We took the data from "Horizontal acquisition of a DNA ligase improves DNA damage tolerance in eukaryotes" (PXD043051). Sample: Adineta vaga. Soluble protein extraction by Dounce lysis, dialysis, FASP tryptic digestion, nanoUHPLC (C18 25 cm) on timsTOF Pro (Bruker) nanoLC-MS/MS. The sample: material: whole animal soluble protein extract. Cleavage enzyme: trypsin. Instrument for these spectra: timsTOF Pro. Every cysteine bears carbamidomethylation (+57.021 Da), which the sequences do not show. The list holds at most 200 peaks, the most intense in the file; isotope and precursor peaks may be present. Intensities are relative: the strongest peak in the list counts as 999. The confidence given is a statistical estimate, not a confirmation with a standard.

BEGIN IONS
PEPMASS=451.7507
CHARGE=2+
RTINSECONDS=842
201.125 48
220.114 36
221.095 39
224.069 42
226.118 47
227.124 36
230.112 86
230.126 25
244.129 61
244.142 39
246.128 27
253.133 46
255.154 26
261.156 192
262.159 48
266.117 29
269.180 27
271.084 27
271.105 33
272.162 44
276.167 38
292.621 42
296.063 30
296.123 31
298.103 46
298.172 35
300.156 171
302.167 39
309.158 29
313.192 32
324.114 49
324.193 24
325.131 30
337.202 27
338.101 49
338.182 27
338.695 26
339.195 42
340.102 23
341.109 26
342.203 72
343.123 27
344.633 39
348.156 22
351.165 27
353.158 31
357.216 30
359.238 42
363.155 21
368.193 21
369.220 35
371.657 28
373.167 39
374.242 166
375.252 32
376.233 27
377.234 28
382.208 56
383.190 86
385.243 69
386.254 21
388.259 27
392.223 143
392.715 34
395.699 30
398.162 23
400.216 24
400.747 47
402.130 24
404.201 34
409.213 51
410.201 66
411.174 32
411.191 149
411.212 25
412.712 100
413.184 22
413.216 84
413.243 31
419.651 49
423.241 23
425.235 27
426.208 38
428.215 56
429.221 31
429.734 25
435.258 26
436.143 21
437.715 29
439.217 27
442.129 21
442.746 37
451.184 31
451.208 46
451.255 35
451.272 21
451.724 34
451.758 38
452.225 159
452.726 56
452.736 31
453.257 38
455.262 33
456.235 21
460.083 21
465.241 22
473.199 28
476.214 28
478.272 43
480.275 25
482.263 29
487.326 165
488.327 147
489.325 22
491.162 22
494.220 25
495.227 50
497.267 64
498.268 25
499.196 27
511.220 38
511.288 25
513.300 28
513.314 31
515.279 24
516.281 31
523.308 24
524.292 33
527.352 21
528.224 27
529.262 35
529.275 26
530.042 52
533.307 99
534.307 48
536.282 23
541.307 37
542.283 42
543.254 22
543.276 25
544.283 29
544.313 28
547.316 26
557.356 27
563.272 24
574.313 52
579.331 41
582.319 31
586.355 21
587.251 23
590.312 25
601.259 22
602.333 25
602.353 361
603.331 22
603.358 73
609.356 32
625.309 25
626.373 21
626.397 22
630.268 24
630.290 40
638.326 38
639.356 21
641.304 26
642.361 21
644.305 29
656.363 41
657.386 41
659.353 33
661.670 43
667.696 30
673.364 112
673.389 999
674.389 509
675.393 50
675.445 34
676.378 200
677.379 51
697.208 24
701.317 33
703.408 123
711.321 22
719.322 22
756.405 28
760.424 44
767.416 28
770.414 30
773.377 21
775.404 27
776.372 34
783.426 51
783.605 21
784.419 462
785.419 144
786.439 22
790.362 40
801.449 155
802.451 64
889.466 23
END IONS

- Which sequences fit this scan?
  TQADLINK [confident, 99%]

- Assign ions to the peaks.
  230.112,b2
244.129,y2-NH3
261.156,y2
262.159,y2 M+1
300.156,ADL internal
337.202,y6^2
342.203,DLI internal
357.216,y3-NH3
374.242,y3
392.223,y7-H2O^2
392.715,y7-NH3^2
413.243,ADLI internal
428.215,QADL internal
429.221,QADL internal M+1
442.746,precursor-H2O^2
487.326,y4
529.262,b5
602.353,y5
603.358,y5 M+1
656.363,y6-NH3
673.389,y6
674.389,y6 M+1
675.393,y6 M+2
784.419,y7-NH3
785.419,y7-NH3 M+1
801.449,y7
802.451,y7 M+1

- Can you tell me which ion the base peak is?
  The peak at m/z 673.389 belongs to y6, i.e. the last 6 residues (ADLINK), charge 1+.

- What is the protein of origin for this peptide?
  Glycine cleavage system H protein, mitochondrial (EDS130_LOCUS7531, A0A813WCE3, Adineta ricciae), residues 111 to 118; the same sequence is also encoded elsewhere (other genes: 6).

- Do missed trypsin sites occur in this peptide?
  Missed cleavages: none.